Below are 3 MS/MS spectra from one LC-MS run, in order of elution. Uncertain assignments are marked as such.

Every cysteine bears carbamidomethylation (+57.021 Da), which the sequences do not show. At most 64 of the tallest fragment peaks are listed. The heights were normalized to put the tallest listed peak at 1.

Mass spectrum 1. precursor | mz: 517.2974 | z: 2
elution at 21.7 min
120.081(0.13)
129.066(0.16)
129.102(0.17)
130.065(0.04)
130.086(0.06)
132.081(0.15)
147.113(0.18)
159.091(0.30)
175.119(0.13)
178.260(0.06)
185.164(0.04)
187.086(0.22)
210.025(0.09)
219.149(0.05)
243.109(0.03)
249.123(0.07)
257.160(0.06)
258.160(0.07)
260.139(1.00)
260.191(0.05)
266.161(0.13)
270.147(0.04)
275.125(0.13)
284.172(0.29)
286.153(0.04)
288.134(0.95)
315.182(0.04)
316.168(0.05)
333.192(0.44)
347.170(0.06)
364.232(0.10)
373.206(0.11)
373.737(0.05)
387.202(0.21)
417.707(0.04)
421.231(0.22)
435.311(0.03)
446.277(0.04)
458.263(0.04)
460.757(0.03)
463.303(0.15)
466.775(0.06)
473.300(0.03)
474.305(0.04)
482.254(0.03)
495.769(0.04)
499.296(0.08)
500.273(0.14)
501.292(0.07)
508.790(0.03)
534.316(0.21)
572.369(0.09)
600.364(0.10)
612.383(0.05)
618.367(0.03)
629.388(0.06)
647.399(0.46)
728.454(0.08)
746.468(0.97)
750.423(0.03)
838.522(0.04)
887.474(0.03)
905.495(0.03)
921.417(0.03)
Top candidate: KLEELHHK
Probability: 0.55
Could also be: anything else (0.45)
Fragment matches: 147.113 y1 +K, 284.172 y2 +H, 421.231 y3 +H, 534.316 y4 +L, 905.495 y7 +LEE, 500.273 b4, 750.423 b6 +LH, 887.474 b7 +H, 129.102 y1-H2O, 130.086 y1-NH3, 266.161 y2-H2O

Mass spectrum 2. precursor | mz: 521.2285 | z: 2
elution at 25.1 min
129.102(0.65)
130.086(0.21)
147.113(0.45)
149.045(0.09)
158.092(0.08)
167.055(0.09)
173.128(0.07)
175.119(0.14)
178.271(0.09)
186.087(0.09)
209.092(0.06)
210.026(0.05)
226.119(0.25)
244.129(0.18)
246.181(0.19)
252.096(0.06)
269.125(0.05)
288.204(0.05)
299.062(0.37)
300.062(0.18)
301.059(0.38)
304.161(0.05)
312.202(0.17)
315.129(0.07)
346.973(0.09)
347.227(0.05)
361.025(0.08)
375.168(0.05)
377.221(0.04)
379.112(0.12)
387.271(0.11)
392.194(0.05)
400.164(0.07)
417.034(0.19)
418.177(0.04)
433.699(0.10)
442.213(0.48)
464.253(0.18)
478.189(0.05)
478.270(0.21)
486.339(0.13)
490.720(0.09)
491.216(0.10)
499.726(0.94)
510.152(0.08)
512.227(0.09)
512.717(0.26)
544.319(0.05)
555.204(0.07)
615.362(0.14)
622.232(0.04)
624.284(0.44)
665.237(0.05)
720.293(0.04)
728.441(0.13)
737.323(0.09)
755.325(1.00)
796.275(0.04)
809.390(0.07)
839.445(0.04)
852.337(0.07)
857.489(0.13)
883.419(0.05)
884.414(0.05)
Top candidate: KDMCSWSK
Probability: 0.55
Could also be: anything else (0.45)
Fragment matches: 147.113 y1 +K, 244.129 b2 +KD, 375.168 b3 +M, 622.232 b5 +CS, 129.102 y1-H2O, 130.086 y1-NH3, 226.119 b2-H2O, 512.227 precursor-H2O 2+, 512.717 precursor-NH3 2+

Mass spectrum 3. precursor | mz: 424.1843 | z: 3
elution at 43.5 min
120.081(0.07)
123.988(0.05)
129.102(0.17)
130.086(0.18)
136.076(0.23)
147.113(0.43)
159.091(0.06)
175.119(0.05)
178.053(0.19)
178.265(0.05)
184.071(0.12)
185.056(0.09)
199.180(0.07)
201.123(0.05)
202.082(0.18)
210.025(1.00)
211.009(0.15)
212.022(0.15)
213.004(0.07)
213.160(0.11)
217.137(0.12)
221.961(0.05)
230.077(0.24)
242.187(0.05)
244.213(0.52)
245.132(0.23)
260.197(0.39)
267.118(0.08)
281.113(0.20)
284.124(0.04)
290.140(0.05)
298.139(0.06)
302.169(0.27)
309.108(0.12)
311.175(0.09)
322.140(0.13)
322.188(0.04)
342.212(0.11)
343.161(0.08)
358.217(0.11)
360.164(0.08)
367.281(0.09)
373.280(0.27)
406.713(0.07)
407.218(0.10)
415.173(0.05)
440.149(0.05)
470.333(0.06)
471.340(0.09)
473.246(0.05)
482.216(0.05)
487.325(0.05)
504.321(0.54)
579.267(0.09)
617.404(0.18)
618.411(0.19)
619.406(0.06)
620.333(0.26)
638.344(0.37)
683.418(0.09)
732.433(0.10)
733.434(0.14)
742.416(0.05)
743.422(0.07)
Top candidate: no peptide assigned
Seems to contain ions of: NDLMLIK (2+, m/z 423.74): 147.113 y1, 230.077 b2, 260.197 y2, 343.161 b3, 373.280 y3, 504.321 y4, 617.404 y5, 732.433 y6

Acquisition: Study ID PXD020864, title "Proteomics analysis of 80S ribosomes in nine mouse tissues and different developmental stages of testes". Source species: Mus musculus. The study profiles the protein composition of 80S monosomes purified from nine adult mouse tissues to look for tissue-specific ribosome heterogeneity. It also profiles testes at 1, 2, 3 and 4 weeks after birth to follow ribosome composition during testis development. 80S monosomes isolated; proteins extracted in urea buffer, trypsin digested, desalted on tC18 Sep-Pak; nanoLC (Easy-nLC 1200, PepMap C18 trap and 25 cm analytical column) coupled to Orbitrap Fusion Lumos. Sample details: material: kidney; time: adult; extract: 80S ribosome (monosome) proteins. Proteins were cut into peptides with trypsin. Acquired on Orbitrap Fusion Lumos with HCD.